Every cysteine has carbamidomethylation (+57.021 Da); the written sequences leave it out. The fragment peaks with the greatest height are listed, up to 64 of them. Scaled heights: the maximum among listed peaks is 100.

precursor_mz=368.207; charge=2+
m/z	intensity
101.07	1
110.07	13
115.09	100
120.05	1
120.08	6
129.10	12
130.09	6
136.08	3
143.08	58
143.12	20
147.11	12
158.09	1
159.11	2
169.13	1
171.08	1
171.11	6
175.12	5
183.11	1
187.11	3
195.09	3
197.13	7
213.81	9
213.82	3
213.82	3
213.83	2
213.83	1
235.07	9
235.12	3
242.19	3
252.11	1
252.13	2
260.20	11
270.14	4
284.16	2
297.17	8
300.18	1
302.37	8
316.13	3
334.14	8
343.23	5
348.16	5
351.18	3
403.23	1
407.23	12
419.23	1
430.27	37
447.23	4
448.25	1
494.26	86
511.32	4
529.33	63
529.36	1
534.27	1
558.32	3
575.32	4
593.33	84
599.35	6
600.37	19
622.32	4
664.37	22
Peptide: AAVSM(+15.99)LK
ID confidence: confident
Lower-ranked matches: none found
Modified residues: oxidation on M5
Elemental formula: C31H58N8O10S
Calculated monoisotopic mass: 734.3997 Da
Backbone bonds with an ion: 6 of 6
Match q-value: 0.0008
Order taken from the database: none
Peak identities:
147.11,y1
260.20,y2
407.23,y3
494.26,y4
593.33,y5
297.17,y5^2
664.37,y6
143.08,b2
129.10,y1-18
130.09,y1-17
242.19,y2-18
343.23,y3-64
430.27,y4-64
529.33,y5-64
575.32,y5-18
600.37,y6-64
115.09,a2
143.12,int. AV-28
159.11,int. VS-28
171.11,int. AV
187.11,int. VS
235.07,int. SM(+15.99)
316.13,int. VSM(+15.99)-18
334.14,int. VSM(+15.99)
348.16,int. SM(+15.99)L
447.23,int. VSM(+15.99)L

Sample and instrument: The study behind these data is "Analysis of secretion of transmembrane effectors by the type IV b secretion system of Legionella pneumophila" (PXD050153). Sample organism: Legionella pneumophila. Proteolysis: trypsin. Tandem mass spectra were obtained on Q Exactive by means of HCD fragmentation.